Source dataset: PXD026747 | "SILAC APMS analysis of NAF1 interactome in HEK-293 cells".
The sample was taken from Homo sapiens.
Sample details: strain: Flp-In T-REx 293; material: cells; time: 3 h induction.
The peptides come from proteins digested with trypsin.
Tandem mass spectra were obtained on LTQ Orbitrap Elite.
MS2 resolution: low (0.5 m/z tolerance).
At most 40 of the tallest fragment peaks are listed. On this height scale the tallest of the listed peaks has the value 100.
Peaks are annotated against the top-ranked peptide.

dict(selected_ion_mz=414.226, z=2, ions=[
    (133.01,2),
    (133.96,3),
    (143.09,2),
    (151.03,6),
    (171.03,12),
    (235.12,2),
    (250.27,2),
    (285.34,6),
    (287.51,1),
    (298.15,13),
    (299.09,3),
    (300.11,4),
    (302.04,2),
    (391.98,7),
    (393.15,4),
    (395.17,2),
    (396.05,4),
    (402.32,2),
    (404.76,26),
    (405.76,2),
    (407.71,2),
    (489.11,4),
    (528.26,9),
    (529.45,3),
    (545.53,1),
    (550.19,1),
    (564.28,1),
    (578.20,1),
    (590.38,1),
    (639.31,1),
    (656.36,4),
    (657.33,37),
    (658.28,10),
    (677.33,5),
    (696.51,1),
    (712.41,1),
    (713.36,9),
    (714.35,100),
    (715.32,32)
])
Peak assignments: y1 151.03; b2 171.03; y2 250.27; b3 300.11; y3-H2O 395.17; y4 528.26; y4 13C 529.45; b5 578.20; y5 657.33; y5 13C 658.28; b6 677.33; y6 714.35; y6 13C 715.32
Putative IDs:
* IGEDYVK[+4.0251] (confident)
PTMs: a SILAC label on K7 | Chemical formula: C37H54[2H]4N8O13 | Theoretical neutral mass: 826.4374 Da | Intensity explained: 68% | Species: Homo sapiens | Residues the ladder does not order: D4-Y5